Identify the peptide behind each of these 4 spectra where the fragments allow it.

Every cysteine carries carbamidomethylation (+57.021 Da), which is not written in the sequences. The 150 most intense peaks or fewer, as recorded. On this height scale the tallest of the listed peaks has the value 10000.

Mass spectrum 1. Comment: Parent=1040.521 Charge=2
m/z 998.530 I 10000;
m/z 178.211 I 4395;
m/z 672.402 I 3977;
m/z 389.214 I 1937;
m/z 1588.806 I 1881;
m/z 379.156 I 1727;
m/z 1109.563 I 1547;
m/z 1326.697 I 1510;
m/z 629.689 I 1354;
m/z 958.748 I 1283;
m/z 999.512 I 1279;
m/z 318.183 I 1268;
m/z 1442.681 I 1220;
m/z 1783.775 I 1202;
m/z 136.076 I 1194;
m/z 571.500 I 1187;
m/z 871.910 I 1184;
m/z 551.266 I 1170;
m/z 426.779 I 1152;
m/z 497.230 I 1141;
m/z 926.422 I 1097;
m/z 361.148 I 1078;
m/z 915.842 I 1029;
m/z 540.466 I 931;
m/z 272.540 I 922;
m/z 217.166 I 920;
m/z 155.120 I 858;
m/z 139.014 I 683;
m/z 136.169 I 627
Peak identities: 136.076 immonium Y; 318.183 y3; 361.148 b3-H2O; 379.156 b3; 389.214 y4; 672.402 y7; 998.530 y10; 1109.563 y11-NH3; 1326.697 y13; 1588.806 y15
Peptide call: YSQLFDSLQPNN(+0.98)GLIAGNK
Assignment confidence: probable
Calculated monoisotopic mass: 2079.0273 Da | Cleavages seen: 7 of 18 | Observed mass: 2079.027 Da

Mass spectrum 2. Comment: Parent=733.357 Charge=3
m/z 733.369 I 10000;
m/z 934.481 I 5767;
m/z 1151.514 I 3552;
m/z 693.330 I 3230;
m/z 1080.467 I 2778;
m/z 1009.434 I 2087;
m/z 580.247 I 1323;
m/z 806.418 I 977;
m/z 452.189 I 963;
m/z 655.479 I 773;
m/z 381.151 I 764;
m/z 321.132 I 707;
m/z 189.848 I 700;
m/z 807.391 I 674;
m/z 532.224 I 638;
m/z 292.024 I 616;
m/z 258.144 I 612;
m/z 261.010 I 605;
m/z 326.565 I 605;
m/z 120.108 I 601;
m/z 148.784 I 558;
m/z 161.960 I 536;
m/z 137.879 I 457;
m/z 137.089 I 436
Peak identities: 258.144 y2-H2O; 381.151 b3; 452.189 b4; 532.224 y9-NH3++; 580.247 b5; 693.330 b6; 806.418 b7; 934.481 b9; 1009.434 y8; 1080.467 y9; 1151.514 y10
Peptide call: (+43.01)-AEHAQLLAGLAANTDHEHEK
Assignment confidence: possible
Observed mass: 2197.049 Da

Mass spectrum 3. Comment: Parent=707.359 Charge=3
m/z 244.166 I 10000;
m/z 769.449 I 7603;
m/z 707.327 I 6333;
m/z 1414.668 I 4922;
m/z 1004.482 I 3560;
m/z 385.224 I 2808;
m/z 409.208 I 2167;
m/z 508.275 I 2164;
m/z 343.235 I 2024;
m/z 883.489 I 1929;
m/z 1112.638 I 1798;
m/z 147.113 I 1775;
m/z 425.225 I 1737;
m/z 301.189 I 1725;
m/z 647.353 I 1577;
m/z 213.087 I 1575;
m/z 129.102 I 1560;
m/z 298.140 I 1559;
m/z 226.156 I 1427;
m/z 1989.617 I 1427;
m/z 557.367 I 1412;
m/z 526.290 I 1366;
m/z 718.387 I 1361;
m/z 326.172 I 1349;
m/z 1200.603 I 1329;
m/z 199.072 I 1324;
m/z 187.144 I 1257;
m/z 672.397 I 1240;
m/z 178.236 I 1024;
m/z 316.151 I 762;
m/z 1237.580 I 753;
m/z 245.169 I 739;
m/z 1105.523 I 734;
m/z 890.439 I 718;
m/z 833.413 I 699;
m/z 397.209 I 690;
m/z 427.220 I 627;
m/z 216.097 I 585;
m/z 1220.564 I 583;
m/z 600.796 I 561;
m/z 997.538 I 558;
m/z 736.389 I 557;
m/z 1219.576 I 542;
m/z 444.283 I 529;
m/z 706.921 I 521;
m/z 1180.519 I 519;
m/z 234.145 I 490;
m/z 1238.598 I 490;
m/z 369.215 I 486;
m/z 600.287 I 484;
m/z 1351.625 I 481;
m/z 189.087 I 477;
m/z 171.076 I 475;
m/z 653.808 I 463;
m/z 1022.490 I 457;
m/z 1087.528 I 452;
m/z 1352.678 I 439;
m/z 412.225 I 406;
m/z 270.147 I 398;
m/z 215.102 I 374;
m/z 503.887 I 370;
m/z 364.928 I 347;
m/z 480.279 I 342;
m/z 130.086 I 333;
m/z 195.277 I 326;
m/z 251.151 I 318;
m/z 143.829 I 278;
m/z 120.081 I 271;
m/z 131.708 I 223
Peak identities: 129.102 y1-H2O; 130.086 y1-NH3; 147.113 y1; 189.087 a2; 199.072 b2-H2O; 213.087 int. PD; 216.097 int. NT; 226.156 y2-H2O; 244.166 y2; 245.169 y2 isotope; 251.151 int. LH; 298.140 b3-H2O; 316.151 b3; 326.172 int. PDL; 343.235 y3; 385.224 y7++; 397.209 b4-H2O; 427.220 int. PDLT; 444.283 y4; 526.290 int. PDLTV; 557.367 y5; 647.353 b6-H2O; 672.397 y6; 718.387 b7-H2O; 769.449 y7; 833.413 b8-H2O; 883.489 y8; 890.439 b9-H2O; 997.538 y9; 1004.482 b10-H2O; 1022.490 b10; 1105.523 b11-H2O; 1219.576 b12-H2O; 1220.564 b12-NH3; 1237.580 b12; 1351.625 b13
Peptide call: ESVVLHAN(+0.98)GNTNNPDLTVPK
Assignment confidence: probable
Other candidates: ESVVLHANGN(+0.98)TNNPDLTVPK [unlikely]
Positional isomers that this scan does not fully resolve.
Calculated monoisotopic mass: 2119.0546 Da | Cleavages seen: 11 of 19 | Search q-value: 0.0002 | Organism: Trichoplusia ni | Observed mass: 2119.055 Da

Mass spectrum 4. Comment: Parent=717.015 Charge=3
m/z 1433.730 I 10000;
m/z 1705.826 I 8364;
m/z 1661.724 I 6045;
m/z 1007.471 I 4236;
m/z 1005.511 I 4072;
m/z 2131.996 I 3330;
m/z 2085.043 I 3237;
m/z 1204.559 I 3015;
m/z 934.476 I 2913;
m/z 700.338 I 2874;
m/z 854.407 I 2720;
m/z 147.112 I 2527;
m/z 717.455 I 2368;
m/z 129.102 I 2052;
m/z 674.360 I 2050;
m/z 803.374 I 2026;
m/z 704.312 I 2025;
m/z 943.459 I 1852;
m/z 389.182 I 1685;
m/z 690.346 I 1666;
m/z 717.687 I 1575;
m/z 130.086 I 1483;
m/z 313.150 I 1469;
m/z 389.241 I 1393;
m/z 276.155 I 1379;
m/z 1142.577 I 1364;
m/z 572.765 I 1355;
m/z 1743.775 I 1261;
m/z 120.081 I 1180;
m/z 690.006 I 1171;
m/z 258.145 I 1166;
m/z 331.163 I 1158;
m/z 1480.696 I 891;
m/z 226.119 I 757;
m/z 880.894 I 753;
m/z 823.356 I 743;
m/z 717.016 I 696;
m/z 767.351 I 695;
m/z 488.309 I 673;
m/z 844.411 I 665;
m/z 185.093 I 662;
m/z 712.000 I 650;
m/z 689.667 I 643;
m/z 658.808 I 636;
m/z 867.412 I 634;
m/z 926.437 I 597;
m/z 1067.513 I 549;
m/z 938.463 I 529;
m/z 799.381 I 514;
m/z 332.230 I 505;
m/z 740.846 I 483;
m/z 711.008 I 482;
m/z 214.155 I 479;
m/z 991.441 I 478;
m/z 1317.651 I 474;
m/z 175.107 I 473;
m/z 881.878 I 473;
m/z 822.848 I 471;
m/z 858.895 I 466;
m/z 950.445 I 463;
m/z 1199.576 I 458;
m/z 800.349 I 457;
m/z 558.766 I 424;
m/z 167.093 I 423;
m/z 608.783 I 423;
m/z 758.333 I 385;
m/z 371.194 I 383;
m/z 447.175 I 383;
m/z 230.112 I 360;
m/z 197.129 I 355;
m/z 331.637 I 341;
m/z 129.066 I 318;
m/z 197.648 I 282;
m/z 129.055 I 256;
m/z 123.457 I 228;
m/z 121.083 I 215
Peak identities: 120.081 immonium F; 121.083 immonium F isotope; 129.102 y1-H2O; 130.086 y1-NH3; 147.112 y1; 258.145 y2-H2O; 276.155 y2; 389.241 y3; 447.175 int. TSEE; 488.309 y4; 572.765 b9++; 658.808 b11++; 704.312 b5; 711.008 parent-H2O+++; 717.016 parent+++; 758.333 b13-NH3++; 803.374 b6; 822.848 b14-NH3++; 823.356 b14-NH3++ isotope; 880.894 b15++; 934.476 y8; 950.445 b7; 1005.511 y9; 1007.471 b8; 1142.577 y10; 1661.724 b14; 1743.775 b15-NH3
Peptide call: (+43.01)-M(+15.99)REEVVFGHATSEEVLEK
Assignment confidence: possible
Observed mass: 2148.023 Da

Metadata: The study's record names Spodoptera frugiperda and Trichoplusia ni. Peptides were produced with trypsin as the protease. Fragment peaks have been charge-reduced to 1+ wherever their charge could be determined.